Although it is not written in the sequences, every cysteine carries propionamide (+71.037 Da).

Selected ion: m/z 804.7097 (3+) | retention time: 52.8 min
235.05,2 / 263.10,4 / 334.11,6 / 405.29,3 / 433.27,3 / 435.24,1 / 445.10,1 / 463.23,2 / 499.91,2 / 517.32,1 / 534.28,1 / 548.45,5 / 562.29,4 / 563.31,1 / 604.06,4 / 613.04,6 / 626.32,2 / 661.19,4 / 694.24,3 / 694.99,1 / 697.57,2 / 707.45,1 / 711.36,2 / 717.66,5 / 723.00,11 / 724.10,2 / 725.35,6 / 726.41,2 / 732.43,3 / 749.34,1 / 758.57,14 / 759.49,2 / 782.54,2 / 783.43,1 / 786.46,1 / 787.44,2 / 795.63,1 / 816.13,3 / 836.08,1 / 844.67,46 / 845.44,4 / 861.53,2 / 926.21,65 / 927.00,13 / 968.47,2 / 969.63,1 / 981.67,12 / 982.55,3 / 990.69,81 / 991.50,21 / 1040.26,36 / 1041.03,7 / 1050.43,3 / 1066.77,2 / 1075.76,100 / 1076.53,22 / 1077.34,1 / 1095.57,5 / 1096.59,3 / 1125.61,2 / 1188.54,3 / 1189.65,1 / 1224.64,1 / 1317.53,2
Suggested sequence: YVAVEYGDAGYEPHEAPEIFR, 99%
Bonds covered: 12 of 20
Neutral mass: 2411.107 Da
Order taken from the database: Y1-V2, P13-E15, A16-R21
Fragment assignments: 235.05 is a2, 263.10 is b2, 334.11 is b3, 405.29 is a4, 433.27 is b4, 548.45 is y9^2+, 562.29 is b5, 563.31 is b5 isotope, 613.04 is y10^2+, 694.24 is y11^2+, 723.00 is y12^2+, 725.35 is b6, 726.41 is b6 isotope, 732.43 is y6, 758.57 is y13^2+, 816.13 is y14^2+, 844.67 is y15^2+, 926.21 is y16^2+, 968.47 is b9, 969.63 is b9 isotope, 981.67 is y17-18^2+, 990.69 is y17^2+, 1040.26 is y18^2+, 1075.76 is y19^2+, 1095.57 is y9, 1096.59 is y9 isotope, 1188.54 is b11, 1189.65 is b11 isotope, 1224.64 is y10, 1317.53 is b12

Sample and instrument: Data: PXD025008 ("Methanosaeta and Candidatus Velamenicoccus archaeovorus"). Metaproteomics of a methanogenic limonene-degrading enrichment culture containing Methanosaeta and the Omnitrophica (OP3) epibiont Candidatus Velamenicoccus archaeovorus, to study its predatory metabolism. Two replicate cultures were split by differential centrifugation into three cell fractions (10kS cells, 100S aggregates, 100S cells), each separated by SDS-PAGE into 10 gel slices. Conditions of this sample: run type: fraction series; organism: Methanosaeta and Candidatus Velamenicoccus archaeovorus (enrichment culture); material: cells; medium: methanogenic medium with limonene as carbon source; extract: 10 000 S pellet (10kS cells); fraction: gel slice 04. Protease for the digest: trypsin. The instrument was LTQ Orbitrap Velos, and the fragmentation method was CID. Fragment masses are of low resolution, good to about 0.5 m/z.